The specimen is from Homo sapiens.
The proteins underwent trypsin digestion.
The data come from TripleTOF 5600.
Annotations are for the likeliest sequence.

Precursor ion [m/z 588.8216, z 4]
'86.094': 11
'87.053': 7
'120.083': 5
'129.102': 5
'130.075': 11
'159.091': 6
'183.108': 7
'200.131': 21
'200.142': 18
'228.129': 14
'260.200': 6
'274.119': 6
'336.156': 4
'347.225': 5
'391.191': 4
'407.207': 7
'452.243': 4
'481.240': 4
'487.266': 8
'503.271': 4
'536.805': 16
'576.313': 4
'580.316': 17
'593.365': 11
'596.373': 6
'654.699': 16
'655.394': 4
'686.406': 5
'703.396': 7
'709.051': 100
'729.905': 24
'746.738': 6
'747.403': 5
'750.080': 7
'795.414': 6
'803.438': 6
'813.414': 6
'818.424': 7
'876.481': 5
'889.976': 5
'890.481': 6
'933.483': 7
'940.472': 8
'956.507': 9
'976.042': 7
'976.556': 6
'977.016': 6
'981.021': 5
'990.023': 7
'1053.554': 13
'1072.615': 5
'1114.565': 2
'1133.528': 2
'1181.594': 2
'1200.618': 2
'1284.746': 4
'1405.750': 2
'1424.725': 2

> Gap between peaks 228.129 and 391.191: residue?
Gap of 163.062 observed, consistent with residue mass 163.063 for tyrosine (Y).

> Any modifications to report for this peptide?
Modifications to report: none.

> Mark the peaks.
260.200 is y2; 347.225 is y3; 703.396 is y6; 487.266 is y8++; 1072.615 is y9; 536.805 is y9++; 729.905 is y12++; 803.438 is y13++; 654.699 is y16+++; 709.051 is y17+++; 746.738 is y18+++; 228.129 is b2; 391.191 is b3; 747.403 is b6; 129.102 is y1-H2O; 956.507 is y8-NH3; 876.481 is b7-H2O; 200.142 is a2; 274.119 is internal-SW; 86.094 is immonium L/I; 120.083 is immonium F; 159.091 is immonium W

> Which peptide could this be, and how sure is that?
NLYSRLFSWLVNRINESIK (very strong, 99%)